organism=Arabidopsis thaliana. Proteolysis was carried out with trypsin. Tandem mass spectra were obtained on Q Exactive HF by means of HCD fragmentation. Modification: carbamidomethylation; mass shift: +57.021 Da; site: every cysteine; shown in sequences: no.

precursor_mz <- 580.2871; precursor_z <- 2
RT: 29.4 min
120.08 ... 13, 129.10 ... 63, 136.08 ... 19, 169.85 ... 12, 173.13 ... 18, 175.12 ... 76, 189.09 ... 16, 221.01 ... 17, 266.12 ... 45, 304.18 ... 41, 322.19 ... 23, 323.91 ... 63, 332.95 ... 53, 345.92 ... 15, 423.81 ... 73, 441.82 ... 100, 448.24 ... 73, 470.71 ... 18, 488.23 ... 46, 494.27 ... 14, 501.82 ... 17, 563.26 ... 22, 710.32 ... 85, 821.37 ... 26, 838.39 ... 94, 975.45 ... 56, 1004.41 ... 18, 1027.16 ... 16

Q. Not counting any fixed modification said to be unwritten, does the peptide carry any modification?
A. No reportable modification.

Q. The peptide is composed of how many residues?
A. Its length is 9 residues.

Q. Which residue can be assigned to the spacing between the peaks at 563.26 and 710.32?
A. The spacing comes out at 147.06. That corresponds to phenylalanine (F), residue mass 147.07.

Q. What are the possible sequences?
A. ALHQFDCLR
Estimated confidence: firm

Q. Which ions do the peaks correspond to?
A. 175.12 = y1, 448.24 = y3, 563.26 = y4, 710.32 = y5, 838.39 = y6, 975.45 = y7, 488.23 = y7^2, 322.19 = b3, 821.37 = y6-NH3, 304.18 = b3-H2O, 266.12 = internal-HQ, 120.08 = Imm-F

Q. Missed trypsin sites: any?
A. No.

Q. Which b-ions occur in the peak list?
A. b3.

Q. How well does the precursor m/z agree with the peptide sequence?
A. With a calculated m/z of 580.2875, the error comes to -0.7 ppm.